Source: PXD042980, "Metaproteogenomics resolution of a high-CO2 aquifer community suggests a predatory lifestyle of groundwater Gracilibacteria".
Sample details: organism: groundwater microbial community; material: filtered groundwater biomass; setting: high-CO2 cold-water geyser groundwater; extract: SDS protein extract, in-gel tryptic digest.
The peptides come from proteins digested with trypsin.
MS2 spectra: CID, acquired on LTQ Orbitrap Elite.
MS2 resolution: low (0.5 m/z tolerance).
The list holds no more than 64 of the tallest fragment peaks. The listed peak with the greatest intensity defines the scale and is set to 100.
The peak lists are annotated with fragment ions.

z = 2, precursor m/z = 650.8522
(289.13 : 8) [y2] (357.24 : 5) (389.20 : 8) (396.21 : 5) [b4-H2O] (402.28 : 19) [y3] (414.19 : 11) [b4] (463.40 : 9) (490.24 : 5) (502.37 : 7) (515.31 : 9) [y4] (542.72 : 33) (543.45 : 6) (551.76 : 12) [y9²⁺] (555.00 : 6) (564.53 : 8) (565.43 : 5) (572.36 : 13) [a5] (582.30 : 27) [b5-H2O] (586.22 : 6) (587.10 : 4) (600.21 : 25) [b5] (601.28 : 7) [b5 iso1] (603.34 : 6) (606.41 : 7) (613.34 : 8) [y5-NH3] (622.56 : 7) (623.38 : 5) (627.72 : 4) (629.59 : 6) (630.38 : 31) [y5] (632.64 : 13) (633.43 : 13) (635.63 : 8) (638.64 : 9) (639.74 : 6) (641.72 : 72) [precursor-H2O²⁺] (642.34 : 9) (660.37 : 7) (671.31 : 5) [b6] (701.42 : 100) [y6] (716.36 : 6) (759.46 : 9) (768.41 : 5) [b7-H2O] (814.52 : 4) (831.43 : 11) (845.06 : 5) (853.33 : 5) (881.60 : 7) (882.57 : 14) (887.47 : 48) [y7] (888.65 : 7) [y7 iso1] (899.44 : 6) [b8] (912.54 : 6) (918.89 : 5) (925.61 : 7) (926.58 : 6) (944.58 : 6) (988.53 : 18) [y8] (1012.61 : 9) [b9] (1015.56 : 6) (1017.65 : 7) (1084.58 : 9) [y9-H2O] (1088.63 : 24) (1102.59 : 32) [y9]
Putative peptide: VVNTWADIINR (secure, 99%)
Chemical formula: C58H93N17O17 | Theoretical neutral mass: 1299.6935 Da | Matched intensity: 60% | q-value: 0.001 | Neutral mass: 1299.690 Da | Order not fixed by the main ion series: N10-R11